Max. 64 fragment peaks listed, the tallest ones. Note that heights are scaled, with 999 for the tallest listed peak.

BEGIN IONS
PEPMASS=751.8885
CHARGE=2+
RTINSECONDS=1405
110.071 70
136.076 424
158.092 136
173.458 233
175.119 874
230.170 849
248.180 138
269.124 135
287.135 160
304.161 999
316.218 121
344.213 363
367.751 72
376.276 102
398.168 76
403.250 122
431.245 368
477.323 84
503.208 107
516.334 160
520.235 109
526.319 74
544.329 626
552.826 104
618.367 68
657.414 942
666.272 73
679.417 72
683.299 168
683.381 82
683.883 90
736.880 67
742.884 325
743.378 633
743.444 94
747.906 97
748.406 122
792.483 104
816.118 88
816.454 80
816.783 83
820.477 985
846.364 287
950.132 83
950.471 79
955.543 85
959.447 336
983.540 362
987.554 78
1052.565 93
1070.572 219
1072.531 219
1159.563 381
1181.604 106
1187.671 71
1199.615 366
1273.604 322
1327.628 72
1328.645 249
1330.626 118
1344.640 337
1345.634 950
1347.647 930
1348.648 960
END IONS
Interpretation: [TMT6plex]-NSLLYYSEER
Est. probability: 99%
Modifications: a TMT 6/10/11-plex tag on the N-terminus; Theoretical neutral mass: 1501.7616 Da; Precursor error: +0.6 ppm; Order taken from the database: none
Peak labels:
175.119,y1
304.161,y2
520.235,y4
683.299,y5
846.364,y6
959.447,y7
1072.531,y8
1159.563,y9
344.213,b1
431.245,b2
544.329,b3
657.414,b4
820.477,b5
983.540,b6
1070.572,b7
1199.615,b8
1328.645,b9
158.092,y1-NH3
287.135,y2-NH3
503.208,y4-NH3
666.272,y5-NH3
526.319,b3-H2O
1052.565,b7-H2O
1181.604,b8-H2O
316.218,a1
403.250,a2
516.334,a3
792.483,a5
955.543,a6
742.884,precursor-H2O^2
743.378,precursor-NH3^2
136.076,imm. Y
230.170,tag ion

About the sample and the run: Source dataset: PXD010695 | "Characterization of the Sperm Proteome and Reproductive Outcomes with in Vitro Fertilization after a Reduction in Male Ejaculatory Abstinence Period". The sample under study is from Homo sapiens. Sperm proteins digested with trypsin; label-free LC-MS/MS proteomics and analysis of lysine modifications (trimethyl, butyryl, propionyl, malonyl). Conditions of this sample: material: sperm from semen; clinical group: normal. Proteolysis: trypsin. Instrument: Orbitrap Fusion (fragmentation by HCD).